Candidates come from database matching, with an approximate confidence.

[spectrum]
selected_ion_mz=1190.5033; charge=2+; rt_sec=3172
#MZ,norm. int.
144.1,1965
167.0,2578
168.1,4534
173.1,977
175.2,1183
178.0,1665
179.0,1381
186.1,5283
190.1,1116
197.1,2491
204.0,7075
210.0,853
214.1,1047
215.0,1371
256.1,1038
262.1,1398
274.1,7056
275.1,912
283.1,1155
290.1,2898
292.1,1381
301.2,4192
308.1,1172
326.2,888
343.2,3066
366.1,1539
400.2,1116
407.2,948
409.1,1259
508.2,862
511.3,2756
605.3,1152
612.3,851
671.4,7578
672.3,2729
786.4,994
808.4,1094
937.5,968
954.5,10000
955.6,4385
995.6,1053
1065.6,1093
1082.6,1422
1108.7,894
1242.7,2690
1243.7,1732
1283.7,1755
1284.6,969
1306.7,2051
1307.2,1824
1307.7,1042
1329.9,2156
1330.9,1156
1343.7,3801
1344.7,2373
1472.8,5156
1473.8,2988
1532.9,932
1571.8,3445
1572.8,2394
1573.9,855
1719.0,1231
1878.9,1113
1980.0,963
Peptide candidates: {"DGQVTC[+57.0215]FVETC[+57.0215]QPADC[+57.0215]PAPAR selected as M+1": 0.65}
Matched peaks: {"b(2)": 173.1, "y(1)": 175.2, "b(3)-H2O": 283.1, "b(3)": 301.2, "y(3)-NH3": 326.2, "y(3)": 343.2, "b(4)": 400.2, "y(5)": 511.3, "y(6)": 671.4, "y(6) isotope": 672.3, "y(7)": 786.4, "b(7)": 808.4, "y(9)-NH3": 937.5, "y(9)": 954.5, "y(9) isotope": 955.6, "y(10)-NH3": 1065.6, "y(10)": 1082.6, "y(11)": 1242.7, "y(11) isotope": 1243.7, "y(12)": 1343.7, "y(12) isotope": 1344.7, "y(13)": 1472.8, "y(13) isotope": 1473.8, "y(14)": 1571.8, "y(14) isotope": 1572.8, "y(15)": 1719.0, "y(16)": 1878.9, "y(17)": 1980.0}

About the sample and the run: The enzyme used for digestion was trypsin. Fragmentation by HCD. Expect fragment mass errors of up to 0.5 m/z.